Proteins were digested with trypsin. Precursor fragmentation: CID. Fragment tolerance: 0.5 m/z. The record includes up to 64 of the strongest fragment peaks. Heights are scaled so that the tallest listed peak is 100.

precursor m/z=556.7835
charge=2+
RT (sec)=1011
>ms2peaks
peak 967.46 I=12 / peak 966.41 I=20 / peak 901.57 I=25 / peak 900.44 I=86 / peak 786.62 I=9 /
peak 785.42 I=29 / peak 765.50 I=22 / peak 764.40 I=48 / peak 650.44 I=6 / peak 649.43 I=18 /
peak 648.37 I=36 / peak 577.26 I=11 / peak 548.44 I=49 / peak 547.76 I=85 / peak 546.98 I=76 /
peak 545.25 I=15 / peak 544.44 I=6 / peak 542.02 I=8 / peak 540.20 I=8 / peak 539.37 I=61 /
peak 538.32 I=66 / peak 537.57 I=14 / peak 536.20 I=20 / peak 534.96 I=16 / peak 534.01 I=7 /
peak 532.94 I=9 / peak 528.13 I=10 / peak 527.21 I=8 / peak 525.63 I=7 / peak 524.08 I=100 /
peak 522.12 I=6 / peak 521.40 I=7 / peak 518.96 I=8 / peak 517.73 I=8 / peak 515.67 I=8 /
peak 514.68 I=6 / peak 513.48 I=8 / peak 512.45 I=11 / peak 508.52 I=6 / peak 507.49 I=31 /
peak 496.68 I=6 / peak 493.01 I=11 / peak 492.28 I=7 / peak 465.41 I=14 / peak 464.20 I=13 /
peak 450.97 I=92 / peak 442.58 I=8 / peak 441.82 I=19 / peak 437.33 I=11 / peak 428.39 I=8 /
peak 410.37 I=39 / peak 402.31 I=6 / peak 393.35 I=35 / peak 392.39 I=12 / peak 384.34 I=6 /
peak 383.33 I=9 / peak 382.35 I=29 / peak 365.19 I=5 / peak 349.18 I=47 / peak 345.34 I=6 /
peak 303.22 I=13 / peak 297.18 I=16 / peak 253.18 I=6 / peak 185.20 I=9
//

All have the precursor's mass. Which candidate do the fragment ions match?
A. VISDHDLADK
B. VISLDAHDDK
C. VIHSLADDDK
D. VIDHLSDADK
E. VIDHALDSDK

Pick E, VIDHALDSDK. Matched b and y fragment ions: 5 for A, 6 for B, 7 for C, 9 for D and 14 for E.

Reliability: 99%
Peak assignments:
* 185.20 = a2
* 349.18 = y3
* 393.35 = y7^2
* 437.33 = a4
* 450.97 = y8^2
* 464.20 = y4
* 465.41 = b4
* 507.49 = y9^2
* 536.20 = b5
* 547.76 = precursor-H2O^2
* 577.26 = y5
* 648.37 = y6
* 764.40 = b7
* 765.50 = b7 13C
* 785.42 = y7
* 900.44 = y8
* 901.57 = y8 13C
* 966.41 = b9
* 967.46 = b9 13C